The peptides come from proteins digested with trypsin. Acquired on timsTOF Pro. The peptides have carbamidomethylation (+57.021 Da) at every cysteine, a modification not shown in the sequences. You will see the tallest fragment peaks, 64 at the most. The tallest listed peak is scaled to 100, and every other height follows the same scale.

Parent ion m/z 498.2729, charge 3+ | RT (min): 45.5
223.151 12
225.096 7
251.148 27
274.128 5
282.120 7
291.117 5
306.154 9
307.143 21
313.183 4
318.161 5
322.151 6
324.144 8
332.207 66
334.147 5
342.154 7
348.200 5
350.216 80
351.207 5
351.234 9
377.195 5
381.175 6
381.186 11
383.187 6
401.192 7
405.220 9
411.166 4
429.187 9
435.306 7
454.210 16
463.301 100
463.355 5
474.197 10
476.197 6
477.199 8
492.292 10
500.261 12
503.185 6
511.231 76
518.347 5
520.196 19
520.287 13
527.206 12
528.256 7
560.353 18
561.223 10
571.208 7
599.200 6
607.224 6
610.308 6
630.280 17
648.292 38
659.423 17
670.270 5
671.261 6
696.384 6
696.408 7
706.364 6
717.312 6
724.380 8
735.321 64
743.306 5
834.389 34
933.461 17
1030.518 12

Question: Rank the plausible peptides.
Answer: HLVLPVVSHGFCK (very strong)

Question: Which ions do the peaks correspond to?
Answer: a2+ 223.151, SH internal 225.096, b2+ 251.148, SHG internal 282.120, y2+ 307.143, b3-H2O+ 332.207, HGF internal 342.154, b3+ 350.216, VSHG internal 381.186, SHGF internal 429.187, a4+ 435.306, y3+ 454.210, b4+ 463.301, y4+ 511.231, PVVSH internal 520.287, b5+ 560.353, y5+ 648.292, b6+ 659.423, y6-H2O+ 717.312, y6+ 735.321, y7+ 834.389, y8+ 933.461, y9+ 1030.518